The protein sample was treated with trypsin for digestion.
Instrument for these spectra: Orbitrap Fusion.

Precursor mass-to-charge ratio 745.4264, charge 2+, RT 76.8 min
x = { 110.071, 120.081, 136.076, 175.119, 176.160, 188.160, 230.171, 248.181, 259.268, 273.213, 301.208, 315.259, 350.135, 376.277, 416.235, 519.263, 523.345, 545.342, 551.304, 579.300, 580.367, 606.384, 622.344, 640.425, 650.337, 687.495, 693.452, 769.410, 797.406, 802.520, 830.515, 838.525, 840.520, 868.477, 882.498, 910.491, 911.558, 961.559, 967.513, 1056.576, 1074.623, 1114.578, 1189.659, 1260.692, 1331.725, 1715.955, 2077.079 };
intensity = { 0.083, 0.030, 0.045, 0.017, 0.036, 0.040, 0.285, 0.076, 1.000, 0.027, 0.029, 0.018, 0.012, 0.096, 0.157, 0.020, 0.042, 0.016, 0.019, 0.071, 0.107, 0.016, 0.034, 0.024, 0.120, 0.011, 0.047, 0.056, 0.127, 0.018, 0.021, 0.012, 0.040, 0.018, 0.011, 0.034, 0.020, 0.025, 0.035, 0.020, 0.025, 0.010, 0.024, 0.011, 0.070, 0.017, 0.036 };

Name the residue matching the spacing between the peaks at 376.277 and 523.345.
The spacing of 147.068 matches phenylalanine (F), whose residue mass is 147.068.

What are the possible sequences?
(+229.16)-ADYAFIGFK(+229.16) (prob. 99%)

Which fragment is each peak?
cleaved tag	230.171
b2	416.235
b5	797.406
b4	650.337
y3	580.367
y1	376.277
b3	579.300
a5	769.410
y4	693.452
immonium Y	136.076
y2	523.345
y5	840.520
b7	967.513
a4	622.344
b6	910.491
immonium F	120.081
b1	301.208
a1	273.213
y7	1074.623
y8	1189.659
y6	911.558
a3	551.304
internal DYA	350.135
a6	882.498
b8	1114.578

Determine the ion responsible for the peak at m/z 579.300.
For m/z 579.300, the assignment is b3: the first 3 residues (ADY), charge 1+.